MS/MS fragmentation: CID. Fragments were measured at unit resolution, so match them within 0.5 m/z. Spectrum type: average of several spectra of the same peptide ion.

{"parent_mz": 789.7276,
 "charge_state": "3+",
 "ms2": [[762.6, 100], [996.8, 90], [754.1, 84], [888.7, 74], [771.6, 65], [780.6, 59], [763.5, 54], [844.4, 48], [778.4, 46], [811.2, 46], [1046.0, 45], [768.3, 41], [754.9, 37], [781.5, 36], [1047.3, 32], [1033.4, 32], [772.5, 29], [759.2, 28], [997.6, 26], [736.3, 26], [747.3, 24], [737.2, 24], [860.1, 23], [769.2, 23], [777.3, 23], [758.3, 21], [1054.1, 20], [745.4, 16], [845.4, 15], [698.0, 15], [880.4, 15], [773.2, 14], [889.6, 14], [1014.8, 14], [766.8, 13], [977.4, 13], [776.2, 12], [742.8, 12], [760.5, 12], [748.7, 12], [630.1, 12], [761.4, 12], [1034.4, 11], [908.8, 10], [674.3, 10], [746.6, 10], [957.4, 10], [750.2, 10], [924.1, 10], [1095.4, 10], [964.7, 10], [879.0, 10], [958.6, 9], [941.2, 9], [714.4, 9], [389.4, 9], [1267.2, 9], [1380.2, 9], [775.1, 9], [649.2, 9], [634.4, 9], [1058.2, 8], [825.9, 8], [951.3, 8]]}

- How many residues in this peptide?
  It contains 21 residues.

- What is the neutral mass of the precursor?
  First m/z − 1.00728, then × 3: 2366.161 Da.

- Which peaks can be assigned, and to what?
  634.4: y6, 747.3: y7 or b7, 754.1: y13 2+, 811.2: y14 2+ or b14 2+, 888.7: y16 2+, 996.8: y18 2+ or b18 2+, 1046.0: y19 2+, 1054.1: b19 2+

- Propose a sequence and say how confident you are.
  YLVSQGVIKPLC[Carbamidomethyl]DM[Oxidation]LNGSDNK
ID confidence: 0.99

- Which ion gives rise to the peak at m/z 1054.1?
  That's b19 2+ at m/z 1054.1, in other words the first 19 residues (YLVSQGVIKPLCDMLNGSD), charge 2+.

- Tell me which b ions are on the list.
  b19.

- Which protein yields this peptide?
  Importin subunit alpha-2 (imp1, O94374), residues 414 to 434.

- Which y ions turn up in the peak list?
  y6, y13, y16 and y19.